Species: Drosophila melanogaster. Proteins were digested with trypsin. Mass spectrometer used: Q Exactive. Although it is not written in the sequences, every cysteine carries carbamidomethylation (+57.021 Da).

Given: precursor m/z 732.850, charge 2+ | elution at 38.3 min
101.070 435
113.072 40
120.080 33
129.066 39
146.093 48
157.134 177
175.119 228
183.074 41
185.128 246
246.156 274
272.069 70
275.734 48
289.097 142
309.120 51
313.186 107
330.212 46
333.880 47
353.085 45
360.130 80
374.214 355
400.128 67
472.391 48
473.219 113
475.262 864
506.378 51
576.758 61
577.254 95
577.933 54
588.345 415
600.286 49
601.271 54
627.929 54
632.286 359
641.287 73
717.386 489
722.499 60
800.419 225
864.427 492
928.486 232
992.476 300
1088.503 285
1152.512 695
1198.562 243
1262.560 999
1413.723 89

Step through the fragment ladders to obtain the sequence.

The 2+ precursor at m/z 732.850 corresponds to a neutral mass of 1463.685 Da.

y ladder, read from the C-terminal end, beginning with water plus a proton (19.018):
y1 175.119: +156.101 = R
y2 246.156: +71.037 = A
y3 374.214: +128.058 = Q
y4 475.262: +101.048 = T
y5 588.345: +113.083 = L/I
y6 717.386: +129.041 = E
y7 864.427: +147.041 = M(+15.99)
y8 992.476: +128.049 = Q
y9 1152.512: +160.036 = C(+57.02)
Last y ion to whole peptide (MH+): 312.18 = an unassigned stretch

The b ladder begins at 1.007 (a proton) and is read from the N-terminus:
b2 185.128: +184.121 = possibly A + L/I
b3 313.186: +128.058 = Q
b4 473.219: +160.033 = C(+57.02)
b5 601.271: +128.052 = Q

What the steps support is <gap 184.121>QCQM(ox)ELTQAR; they leave the rest open. Read L as L or I.

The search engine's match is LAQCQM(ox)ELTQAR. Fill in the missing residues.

The gap of 184.121 is LA, calculated 184.121.
Whole peptide: calculated 1463.686 Da, measured 1463.685.

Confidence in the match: 99%
Explained peaks: 101.070 = Imm-Q, 157.134 = a(2), 175.119 = y(1), 185.128 = b(2), 246.156 = y(2), 289.097 = int QC, 313.186 = b(3), 374.214 = y(3), 473.219 = b(4), 475.262 = y(4), 576.758 = y(9) 2+, 588.345 = y(5), 601.271 = b(5), 717.386 = y(6), 864.427 = y(7), 928.486 = y(8)-CH4SO, 992.476 = y(8), 1152.512 = y(9), 1262.560 = y(10)-H2O